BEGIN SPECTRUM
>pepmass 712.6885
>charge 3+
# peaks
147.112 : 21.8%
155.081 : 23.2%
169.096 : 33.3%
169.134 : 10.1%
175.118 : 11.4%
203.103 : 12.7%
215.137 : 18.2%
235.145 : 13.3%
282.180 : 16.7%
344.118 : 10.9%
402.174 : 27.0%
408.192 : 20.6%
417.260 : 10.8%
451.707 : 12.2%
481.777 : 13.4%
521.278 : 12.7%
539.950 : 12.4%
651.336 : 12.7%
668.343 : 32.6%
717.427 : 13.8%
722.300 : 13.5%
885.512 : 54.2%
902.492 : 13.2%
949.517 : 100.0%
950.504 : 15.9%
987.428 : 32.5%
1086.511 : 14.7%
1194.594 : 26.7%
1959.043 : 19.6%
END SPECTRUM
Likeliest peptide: YKGDGM(ox)YVGVTPALFINM(ox)K 0.90
Precursor error: +0.3 ppm | Intensity explained: 42% | Bond coverage: 7 of 18 | Protein match: Outer membrane protein beta-barrel domain-containing protein (SAMN05444388_101417, O30488) | Residues: 131-149 | Taxon: Flavobacterium johnsoniae | Measured neutral mass: 2135.044 Da | Residues whose order the peaks leave open: Y1-G9, P12-L14, N17-M18
Peak assignments: y8 at 949.52, y5 at 668.34, b9 at 987.43, y1 at 147.11, y3 at 408.19, int. PAL at 282.18, b10 at 1086.51, y6-CH4SO at 717.43, y4 at 521.28

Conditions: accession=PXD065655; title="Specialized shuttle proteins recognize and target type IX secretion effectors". Sample organism: Flavobacterium johnsoniae. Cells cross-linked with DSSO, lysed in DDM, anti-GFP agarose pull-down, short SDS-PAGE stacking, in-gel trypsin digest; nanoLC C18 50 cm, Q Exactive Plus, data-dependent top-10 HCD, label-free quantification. The sample: strain: CJ1827 (streptomycin-resistant derivative of ATCC 17061); material: cell lysate; medium: Casitone Yeast Extract (CYE); extract: anti-GFP co-immunoprecipitation after DSSO cross-linking. The peptides come from proteins digested with trypsin. MS used: Q Exactive Plus. Note that fragments of known charge are reported as if singly charged.